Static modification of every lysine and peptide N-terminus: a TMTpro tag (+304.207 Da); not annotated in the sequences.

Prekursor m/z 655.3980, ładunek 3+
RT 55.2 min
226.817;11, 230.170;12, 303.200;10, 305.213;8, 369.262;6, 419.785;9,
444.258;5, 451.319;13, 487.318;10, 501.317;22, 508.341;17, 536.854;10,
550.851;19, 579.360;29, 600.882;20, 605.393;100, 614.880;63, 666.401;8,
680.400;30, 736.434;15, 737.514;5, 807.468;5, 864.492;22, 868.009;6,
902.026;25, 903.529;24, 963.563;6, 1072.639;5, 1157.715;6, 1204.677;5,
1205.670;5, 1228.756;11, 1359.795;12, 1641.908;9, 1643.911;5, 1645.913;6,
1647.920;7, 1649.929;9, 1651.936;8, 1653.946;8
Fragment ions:
y(3)	605.393
b(6)++	614.880
b(7)++	680.400
b(5)++	579.360
b(3)++	501.317
y(6)	864.492
b(4)++	550.851
y(2)	508.341
y(4)	736.434
y(1)	451.319
b(7)	1359.795
b(6)	1228.756
y(3)++	303.200
b(2)++	419.785
cleaved tag	305.213
y(7)	963.563
b(5)	1157.715
b(1)++	369.262
b(1)	737.514
y(5)	807.468
Peptide: KTYVGAMPGK [99%]
PTMs: only the fixed ones; Molecular formula: C71[13C]21H153N15[15N]6O22S; Theoretical neutral mass: 1963.1746 Da; Mass error: -1.3 ppm; Order not shown by the fragments: none

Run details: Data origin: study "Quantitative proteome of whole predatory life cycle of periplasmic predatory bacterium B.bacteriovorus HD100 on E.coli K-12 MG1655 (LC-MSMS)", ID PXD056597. Material from Bdellovibrio bacteriovorus HD100 was analysed. Sample conditions: strain: HD100 and K-12 MG1655; material: cell pellet; genotype: wild type; medium: Ca/HEPES buffer. Proteins were proteolysed with trypsin. Measured on Orbitrap Fusion Lumos.